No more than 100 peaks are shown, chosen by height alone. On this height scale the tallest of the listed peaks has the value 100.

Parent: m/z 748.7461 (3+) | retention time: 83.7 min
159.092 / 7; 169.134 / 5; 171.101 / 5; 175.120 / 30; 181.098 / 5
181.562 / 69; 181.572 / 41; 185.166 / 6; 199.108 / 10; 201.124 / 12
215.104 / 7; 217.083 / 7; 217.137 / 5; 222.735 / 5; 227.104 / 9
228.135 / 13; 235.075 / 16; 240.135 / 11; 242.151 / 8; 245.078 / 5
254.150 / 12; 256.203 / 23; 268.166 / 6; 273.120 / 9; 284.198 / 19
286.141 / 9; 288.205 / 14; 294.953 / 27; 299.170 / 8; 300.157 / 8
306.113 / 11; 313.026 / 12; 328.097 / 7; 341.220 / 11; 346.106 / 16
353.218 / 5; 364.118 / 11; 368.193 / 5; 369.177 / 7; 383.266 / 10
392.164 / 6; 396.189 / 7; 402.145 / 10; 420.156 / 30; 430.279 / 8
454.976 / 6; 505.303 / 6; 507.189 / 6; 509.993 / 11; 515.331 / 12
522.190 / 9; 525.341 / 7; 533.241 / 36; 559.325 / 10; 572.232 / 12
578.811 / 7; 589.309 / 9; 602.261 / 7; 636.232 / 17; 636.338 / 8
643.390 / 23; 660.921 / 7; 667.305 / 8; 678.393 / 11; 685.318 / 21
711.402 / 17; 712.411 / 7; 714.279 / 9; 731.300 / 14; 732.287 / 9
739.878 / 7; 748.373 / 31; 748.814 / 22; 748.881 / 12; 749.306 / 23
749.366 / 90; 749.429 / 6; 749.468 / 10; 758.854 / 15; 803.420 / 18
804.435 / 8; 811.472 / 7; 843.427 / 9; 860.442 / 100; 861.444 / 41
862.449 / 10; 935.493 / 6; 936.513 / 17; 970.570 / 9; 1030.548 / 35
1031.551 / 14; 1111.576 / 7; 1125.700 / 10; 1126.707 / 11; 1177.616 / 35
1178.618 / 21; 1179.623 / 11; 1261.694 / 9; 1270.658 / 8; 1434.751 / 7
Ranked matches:
- K(ac)IVAAEGVGSLFK(ac)GC(cam)GANILR [90%]
Chemical formula: C99H166N28O29S | Calculated mass: 2243.2096 Da | Matched intensity: 35% | Bond coverage: 13 of 20 | Protein: ADP,ATP carrier protein 2 (PET9, P18239) | Residues: 274-294 | Protein's organism: Saccharomyces cerevisiae | Precursor neutral mass: 2243.216 Da | Order not shown by the fragments: K1-I2, E6-G7, G9-L11, G16-A17, N18-I19
Fragment matches:
- y8, 860.44
- y8 13C, 861.44
- y10, 1177.62
- y9, 1030.55
- y1, 175.12
- a2, 256.20
- y6, 643.39
- y10 13C, 1178.62
- b2, 284.20
- y7, 803.42
- b7, 711.40
- b10-H2O, 936.51
- y2, 288.21
- y9 13C, 1031.55
- y4, 515.33
- y10 13C2, 1179.62
- internal NIL, 341.22
- y8 13C2, 862.45
- b3, 383.27
- internal EGV, 286.14
- y10^2+, 589.31
- internal ANI, 299.17
- internal VAA, 242.15
- b5, 525.34
- b7 13C, 712.41
- y13, 1434.75

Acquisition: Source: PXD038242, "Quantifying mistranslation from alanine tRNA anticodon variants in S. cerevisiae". Sample species: Saccharomyces cerevisiae. The study measures how much alanine is wrongly incorporated into yeast proteins when cells express one of 57 alanine tRNAs with altered anticodons. Each strain carries a single-copy plasmid with one tRNA variant under doxycycline induction, and the proteome is analysed by LC-MS/MS to detect substitutions of the codon-specified amino acid by alanine. Conditions of this sample: material: cells; medium: medium lacking leucine and uracil. Digestion of the proteins employed trypsin. The spectra come from Orbitrap Eclipse, and fragmentation was by HCD.